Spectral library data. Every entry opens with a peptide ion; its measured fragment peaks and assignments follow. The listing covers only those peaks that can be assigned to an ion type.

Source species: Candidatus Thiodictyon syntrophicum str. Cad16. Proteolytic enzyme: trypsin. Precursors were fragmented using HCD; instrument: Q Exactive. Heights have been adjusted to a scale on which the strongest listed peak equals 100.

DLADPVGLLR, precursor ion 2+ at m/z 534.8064
> 175.119  3% y1
> 201.123  76% a2
> 229.118  31% b2
> 300.155  5% b3
> 327.718  4% y6^2+
> 458.308  12% y4
> 557.376  8% y5
> 654.429  100% y6
> 769.454  15% y7
> 840.494  30% y8
Confidence in the match: 0.99

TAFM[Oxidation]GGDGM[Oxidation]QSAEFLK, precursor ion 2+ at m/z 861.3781
> 120.081  100% imm F
> 130.086  15% y1-17
> 145.097  21% a2
> 147.113  26% y1
> 173.092  35% b2
> 260.197  36% y2
> 320.160  72% b3
> 407.265  41% y3
> 536.306  35% y4
> 694.379  32% y6
> 822.436  23% y7
> 823.439  24% y7 13C
> 1255.558  83% y12
Confidence in the match: 0.99